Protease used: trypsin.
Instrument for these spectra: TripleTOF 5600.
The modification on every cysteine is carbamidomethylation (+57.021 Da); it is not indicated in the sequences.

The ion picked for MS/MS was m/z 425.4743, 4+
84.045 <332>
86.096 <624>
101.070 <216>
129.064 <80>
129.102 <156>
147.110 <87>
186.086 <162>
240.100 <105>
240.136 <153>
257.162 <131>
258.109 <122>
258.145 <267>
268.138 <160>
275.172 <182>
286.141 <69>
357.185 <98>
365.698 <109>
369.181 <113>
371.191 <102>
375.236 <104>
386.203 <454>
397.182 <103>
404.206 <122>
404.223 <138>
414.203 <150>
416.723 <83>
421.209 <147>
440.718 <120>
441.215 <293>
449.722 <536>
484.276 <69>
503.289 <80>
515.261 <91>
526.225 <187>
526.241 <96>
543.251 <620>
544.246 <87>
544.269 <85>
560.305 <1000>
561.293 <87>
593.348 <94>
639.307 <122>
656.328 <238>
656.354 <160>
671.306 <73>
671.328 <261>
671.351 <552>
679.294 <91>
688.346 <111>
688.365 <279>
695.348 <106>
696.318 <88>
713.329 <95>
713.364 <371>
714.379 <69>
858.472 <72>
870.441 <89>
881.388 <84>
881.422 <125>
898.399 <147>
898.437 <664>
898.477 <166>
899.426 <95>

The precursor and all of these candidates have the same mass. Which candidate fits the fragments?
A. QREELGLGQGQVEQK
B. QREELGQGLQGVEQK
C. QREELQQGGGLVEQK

Best fit: B
Looking at matched b and y ions, we get 9 for A, 14 for B and 6 for C.

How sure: confident, 99%
Labelled peaks: 84.05 Imm-E-18 | 86.10 Imm-L/I | 101.07 a1 | 129.10 y1-18 | 186.09 internal GQ | 240.10 internal EQ-18 | 257.16 y2-18 | 258.11 internal EQ | 258.15 y2-17 | 268.14 b2-17 | 275.17 y2 | 286.14 internal GVE | 357.19 b6^2 | 386.20 y3-18 | 397.18 b3-17 | 404.21 y3 | 414.20 b3 | 421.21 b7^2 | 440.72 b8-18^2 | 441.22 b8-17^2 | 449.72 b8^2 | 503.29 y4 | 515.26 a4 | 526.23 b4-17 | 543.25 b4 | 560.31 y5 | 561.29 b10-18^2 | 639.31 b5-17 | 656.33 b5 | 671.33 y6-17 | 688.37 y6 | 695.35 b6-18 | 696.32 b6-17 | 713.36 b6 | 858.47 y8 | 870.44 a8 | 881.42 b8-17 | 898.44 b8